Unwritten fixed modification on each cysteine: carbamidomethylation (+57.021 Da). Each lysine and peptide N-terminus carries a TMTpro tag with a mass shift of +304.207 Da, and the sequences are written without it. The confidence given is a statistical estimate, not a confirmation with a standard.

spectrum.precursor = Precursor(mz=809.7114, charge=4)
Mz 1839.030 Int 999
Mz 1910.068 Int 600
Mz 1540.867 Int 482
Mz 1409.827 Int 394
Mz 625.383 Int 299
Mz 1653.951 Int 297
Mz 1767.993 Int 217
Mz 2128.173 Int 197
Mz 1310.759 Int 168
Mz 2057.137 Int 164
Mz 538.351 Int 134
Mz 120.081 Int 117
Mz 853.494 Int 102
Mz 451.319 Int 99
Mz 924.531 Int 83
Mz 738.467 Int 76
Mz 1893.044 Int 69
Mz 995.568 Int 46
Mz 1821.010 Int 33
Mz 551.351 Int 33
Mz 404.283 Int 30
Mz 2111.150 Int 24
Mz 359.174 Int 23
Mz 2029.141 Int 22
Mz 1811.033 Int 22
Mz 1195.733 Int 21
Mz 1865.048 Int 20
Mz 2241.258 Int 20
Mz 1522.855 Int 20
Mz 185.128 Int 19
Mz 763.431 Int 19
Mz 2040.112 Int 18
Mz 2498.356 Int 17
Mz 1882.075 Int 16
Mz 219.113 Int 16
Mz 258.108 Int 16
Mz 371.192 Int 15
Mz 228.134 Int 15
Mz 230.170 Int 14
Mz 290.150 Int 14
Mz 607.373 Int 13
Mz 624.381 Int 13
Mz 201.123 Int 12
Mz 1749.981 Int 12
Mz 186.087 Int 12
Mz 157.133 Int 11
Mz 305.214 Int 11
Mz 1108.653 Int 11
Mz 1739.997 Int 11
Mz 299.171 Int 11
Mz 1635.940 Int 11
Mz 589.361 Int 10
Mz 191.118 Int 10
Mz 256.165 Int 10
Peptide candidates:
1. VFPDKDVMLNAAFALAADISSK: 0.99
Formula: C129[13C]21H242N28[15N]6O41S
Calculated monoisotopic mass: 3234.8144 Da
Error: +0.6 ppm
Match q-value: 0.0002
Protein: Delta(3,5)-Delta(2,4)-dienoyl-CoA isomerase, mitochondrial (Ech1, Q62651)
Protein's organism: Rattus norvegicus
Observed mass: 3234.816 Da
Ions assigned: 120.081 (immonium F) | 157.133 (internal-AL-CO) | 185.128 (internal-AL) | 186.087 (internal-NA) | 191.118 (internal-AF-CO) | 201.123 (internal-IS) | 219.113 (internal-AF) | 228.134 (internal-LN) | 256.165 (internal-ALA) | 258.108 (internal-AAD) | 290.150 (internal-AAF) | 299.171 (internal-LNA) | 305.214 (tag ion) | 359.174 (internal-MLN) | 371.192 (internal-LAAD) | 404.283 (b1) | 451.319 (y1) | 538.351 (y2) | 551.351 (b2) | 589.361 (b5-H2O 2+) | 607.373 (y3-H2O) | 625.383 (y3) | 738.467 (y4) | 763.431 (b4) | 853.494 (y5) | 924.531 (y6) | 995.568 (y7) | 1108.653 (y8) | 1195.733 (b5) | 1310.759 (b6) | 1409.827 (b7) | 1522.855 (b8-H2O) | 1540.867 (b8) | 1635.940 (b9-H2O) | 1653.951 (b9) | 1739.997 (a10) | 1749.981 (b10-H2O) | 1767.993 (b10) | 1811.033 (a11) | 1821.010 (b11-H2O) | 1839.030 (b11) | 1882.075 (a12) | 1893.044 (b12-NH3) | 1910.068 (b12) | 2029.141 (a13) | 2040.112 (b13-NH3) | 2057.137 (b13) | 2111.150 (b14-NH3) | 2128.173 (b14) | 2241.258 (b15) | 2498.356 (b18)

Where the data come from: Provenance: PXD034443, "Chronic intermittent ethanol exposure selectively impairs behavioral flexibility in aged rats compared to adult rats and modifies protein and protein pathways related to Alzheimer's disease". Sample from Rattus norvegicus. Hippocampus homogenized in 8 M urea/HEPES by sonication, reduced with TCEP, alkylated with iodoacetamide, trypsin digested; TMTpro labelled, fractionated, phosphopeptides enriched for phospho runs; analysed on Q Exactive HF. Recorded for this sample: material: hippocampus; time: young adult (8 weeks old at start); tmt mix: ethanol gavage and water gavage rats; fraction: 21. Proteolytic enzyme: trypsin. Spectra were acquired on Q Exactive HF.